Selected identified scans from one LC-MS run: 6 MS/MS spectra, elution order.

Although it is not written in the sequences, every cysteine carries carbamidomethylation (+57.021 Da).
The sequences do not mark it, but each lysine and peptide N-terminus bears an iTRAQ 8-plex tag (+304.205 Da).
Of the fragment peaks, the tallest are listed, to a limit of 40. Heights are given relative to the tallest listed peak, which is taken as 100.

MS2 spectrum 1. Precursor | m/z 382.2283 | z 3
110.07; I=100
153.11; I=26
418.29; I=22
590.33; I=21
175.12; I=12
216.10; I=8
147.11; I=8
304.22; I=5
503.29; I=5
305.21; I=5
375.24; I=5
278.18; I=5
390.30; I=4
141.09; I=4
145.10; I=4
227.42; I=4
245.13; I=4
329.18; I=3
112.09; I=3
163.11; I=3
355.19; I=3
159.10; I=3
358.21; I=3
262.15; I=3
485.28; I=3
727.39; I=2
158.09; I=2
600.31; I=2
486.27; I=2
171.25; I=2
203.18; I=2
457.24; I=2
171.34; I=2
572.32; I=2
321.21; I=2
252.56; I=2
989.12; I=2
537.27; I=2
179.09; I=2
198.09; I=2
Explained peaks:
  110.07 immonium H
  112.09 immonium R-NH3
  158.09 y(1)-NH3
  175.12 y(1)
  198.09 int. SQ-H2O
  216.10 int. SQ
  245.13 y(2)-NH3
  262.15 y(2)
  278.18 b(2)++
  305.21 whole tag
  329.18 int. SQL
  355.19 y(6)-H2O++
  358.21 y(3)-NH3
  375.24 y(3)
  390.30 a(1)
  418.29 b(1)
  485.28 y(4)-H2O
  486.27 y(4)-NH3
  503.29 y(4)
  572.32 y(5)-H2O
  590.33 y(5)
  727.39 y(6)
First choice: LHSQLSR
Conf.: 0.99
Runners-up: nothing close
Chemical formula: C42[13C]7H85N16[15N]O14; Measured neutral mass: 1143.663 Da

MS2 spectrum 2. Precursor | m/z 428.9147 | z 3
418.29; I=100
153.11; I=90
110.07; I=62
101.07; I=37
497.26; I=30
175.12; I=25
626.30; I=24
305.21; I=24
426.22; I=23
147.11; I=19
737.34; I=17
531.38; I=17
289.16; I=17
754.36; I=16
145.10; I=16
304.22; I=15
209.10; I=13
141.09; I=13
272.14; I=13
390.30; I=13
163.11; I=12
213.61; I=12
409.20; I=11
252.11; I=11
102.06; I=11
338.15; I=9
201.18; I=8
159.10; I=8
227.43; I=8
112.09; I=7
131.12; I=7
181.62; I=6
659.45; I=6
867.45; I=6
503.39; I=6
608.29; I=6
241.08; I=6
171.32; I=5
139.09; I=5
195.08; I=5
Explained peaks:
  101.07 immonium Q
  102.06 immonium E
  110.07 immonium H
  112.09 immonium R-NH3
  175.12 y(1)
  209.10 int. AH
  213.61 y(3)++
  252.11 int. HN
  272.14 y(2)-NH3
  289.16 y(2)
  338.15 int. EAH
  390.30 a(1)
  409.20 y(3)-NH3
  418.29 b(1)
  426.22 y(3)
  497.26 y(4)
  503.39 a(2)
  531.38 b(2)
  608.29 y(5)-H2O
  626.30 y(5)
  659.45 b(3)
  737.34 y(6)-NH3
  754.36 y(6)
  867.45 y(7)
First choice: LLQEAHNR
Conf.: 0.99
Runners-up: nothing close
Chemical formula: C48[13C]7H93N18[15N]O16; Measured neutral mass: 1283.722 Da

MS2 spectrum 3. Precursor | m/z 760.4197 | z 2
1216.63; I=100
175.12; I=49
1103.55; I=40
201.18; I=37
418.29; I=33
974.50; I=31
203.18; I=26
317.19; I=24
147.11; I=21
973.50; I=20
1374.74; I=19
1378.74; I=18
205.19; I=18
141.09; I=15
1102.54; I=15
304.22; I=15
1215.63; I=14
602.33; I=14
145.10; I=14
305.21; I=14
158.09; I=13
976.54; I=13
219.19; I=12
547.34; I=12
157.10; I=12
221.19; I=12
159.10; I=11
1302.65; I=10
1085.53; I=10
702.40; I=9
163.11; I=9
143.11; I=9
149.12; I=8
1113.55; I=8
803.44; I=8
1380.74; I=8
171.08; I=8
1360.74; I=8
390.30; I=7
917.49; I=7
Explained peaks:
  158.09 y(1)-NH3
  175.12 y(1)
  317.19 y(3)
  390.30 a(1)
  418.29 b(1)
  547.34 b(2)
  602.33 y(6)
  973.50 y(10)
  1085.53 y(11)-NH3
  1102.54 y(11)
First choice: LEGNTVGVEAAR
Conf.: 0.90
Runners-up: nothing close
Chemical formula: C57[13C]7H110N19[15N]O22; Protein's organism: Capra hircus; Measured neutral mass: 1518.825 Da

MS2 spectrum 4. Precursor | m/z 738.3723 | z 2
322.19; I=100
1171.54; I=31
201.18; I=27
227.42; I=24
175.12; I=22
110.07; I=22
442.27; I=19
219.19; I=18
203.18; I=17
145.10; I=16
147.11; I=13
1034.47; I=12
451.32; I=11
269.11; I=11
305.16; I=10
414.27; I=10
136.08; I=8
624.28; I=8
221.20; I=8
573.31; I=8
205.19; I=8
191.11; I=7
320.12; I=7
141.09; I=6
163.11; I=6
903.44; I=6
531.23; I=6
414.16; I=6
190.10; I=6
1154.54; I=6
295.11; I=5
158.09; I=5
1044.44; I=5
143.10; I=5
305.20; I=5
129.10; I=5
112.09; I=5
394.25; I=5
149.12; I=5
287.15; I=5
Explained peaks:
  110.07 immonium H
  112.09 immonium R-NH3
  136.08 immonium Y
  158.09 y(1)-NH3
  175.12 y(1)
  295.11 int. MY
  305.16 y(2)-NH3
  320.12 int. FGD
  322.19 y(2)
  414.27 a(1)
  442.27 b(1)
  573.31 b(2)
  624.28 y(5)-NH3
  903.44 y(7)
  1034.47 y(8)
  1154.54 b(7)
First choice: HMYVFGDFR
Conf.: 0.98
Runners-up: nothing close
Chemical formula: C62[13C]7H98N17[15N]O16S; Measured neutral mass: 1474.730 Da

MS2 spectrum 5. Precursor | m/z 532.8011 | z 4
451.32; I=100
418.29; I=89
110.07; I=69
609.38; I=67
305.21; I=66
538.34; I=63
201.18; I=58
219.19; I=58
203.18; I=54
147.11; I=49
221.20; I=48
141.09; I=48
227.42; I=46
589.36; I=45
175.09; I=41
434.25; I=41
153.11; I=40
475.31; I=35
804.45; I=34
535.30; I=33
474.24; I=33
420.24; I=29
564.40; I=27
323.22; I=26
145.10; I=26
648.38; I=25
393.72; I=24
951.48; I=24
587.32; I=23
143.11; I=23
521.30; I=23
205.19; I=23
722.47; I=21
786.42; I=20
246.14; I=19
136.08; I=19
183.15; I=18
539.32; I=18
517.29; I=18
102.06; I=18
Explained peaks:
  305.21 whole tag
  418.29 b(1)
  451.32 y(1)
  475.31 b(2)
  538.34 y(2)
  589.36 b(3)
  609.38 y(3)
  722.47 y(4)
  786.42 b(6)-H2O
  804.45 b(6)
  951.48 b(7)
First choice: IGNTGGM[Oxidation]LDNILASK
Conf.: 0.99
Runners-up: nothing close
Chemical formula: C77[13C]14H158N24[15N]2O29S; Protein's organism: Capra hircus; Measured neutral mass: 2127.175 Da

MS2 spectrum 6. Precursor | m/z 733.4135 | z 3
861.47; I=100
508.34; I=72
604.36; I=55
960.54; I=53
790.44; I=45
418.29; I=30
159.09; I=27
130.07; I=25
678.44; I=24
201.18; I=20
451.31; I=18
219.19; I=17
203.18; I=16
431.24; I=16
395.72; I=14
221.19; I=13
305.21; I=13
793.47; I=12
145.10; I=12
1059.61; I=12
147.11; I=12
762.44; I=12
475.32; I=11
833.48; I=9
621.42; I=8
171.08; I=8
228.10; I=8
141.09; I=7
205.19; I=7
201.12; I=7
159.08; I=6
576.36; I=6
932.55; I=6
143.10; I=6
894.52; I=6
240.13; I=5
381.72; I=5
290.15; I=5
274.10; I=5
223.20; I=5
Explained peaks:
  159.08 int. TG
  159.09 immonium W
  201.12 int. VT
  274.10 int. TDG
  305.21 whole tag
  418.29 b(1)
  451.31 y(1)
  475.32 b(2)
  508.34 y(2)
  576.36 a(3)
  604.36 b(3)
  621.42 y(3)
  678.44 y(4)
  762.44 a(4)
  790.44 b(4)
  793.47 y(5)
  833.48 a(5)
  861.47 b(5)
  894.52 y(6)
  932.55 a(6)
  960.54 b(6)
  1059.61 b(7)
First choice: LGEWAVVTGSTDGIGK
Conf.: 0.99
Runners-up: nothing close
Chemical formula: C84[13C]14H160N24[15N]2O30; Measured neutral mass: 2197.219 Da

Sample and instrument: The material is from Capra hircus. Sample conditions: strain: Anhui white goat; material: ovary; itraq mix: prepubertal and pubertal ovaries. The sample was digested using trypsin. Acquisition was done on Q Exactive HF.